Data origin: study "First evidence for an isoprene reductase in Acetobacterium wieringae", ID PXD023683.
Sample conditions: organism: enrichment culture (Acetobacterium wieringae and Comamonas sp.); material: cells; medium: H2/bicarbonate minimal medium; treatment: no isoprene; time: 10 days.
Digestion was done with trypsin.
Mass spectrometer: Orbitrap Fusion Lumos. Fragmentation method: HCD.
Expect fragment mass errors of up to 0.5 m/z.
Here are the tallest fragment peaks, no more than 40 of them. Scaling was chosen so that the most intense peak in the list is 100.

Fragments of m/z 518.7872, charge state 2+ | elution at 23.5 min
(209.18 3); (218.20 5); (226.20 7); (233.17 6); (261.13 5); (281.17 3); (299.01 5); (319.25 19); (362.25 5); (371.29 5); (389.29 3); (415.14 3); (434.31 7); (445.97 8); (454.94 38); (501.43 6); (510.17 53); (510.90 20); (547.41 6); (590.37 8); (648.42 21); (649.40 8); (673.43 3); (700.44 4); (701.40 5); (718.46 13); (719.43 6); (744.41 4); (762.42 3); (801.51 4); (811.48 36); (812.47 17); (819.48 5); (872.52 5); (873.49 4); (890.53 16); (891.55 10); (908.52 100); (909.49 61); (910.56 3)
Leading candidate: KPYTIDTAK, 99%
Elemental formula: C47H77N11O15; Precursor mass error: -0.2 ppm; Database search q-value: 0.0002; Residues whose order the peaks leave open: none
Ion assignments:
m/z 218.20: y2
m/z 319.25: y3
m/z 434.31: y4
m/z 547.41: y5
m/z 648.42: y6
m/z 811.48: y7
m/z 908.52: y8
m/z 454.94: y8++
m/z 226.20: b2
m/z 389.29: b3
m/z 718.46: b6
m/z 819.48: b7
m/z 890.53: b8
m/z 209.18: b2-NH3
m/z 371.29: b3-H2O
m/z 700.44: b6-H2O
m/z 701.40: b6-NH3
m/z 801.51: b7-H2O
m/z 872.52: b8-H2O
m/z 445.97: b8++ or y8-H2O++
m/z 510.17: parent-H2O++
m/z 649.40: y6 13C
m/z 719.43: b6 13C
m/z 812.47: y7 13C
m/z 909.49: y8 13C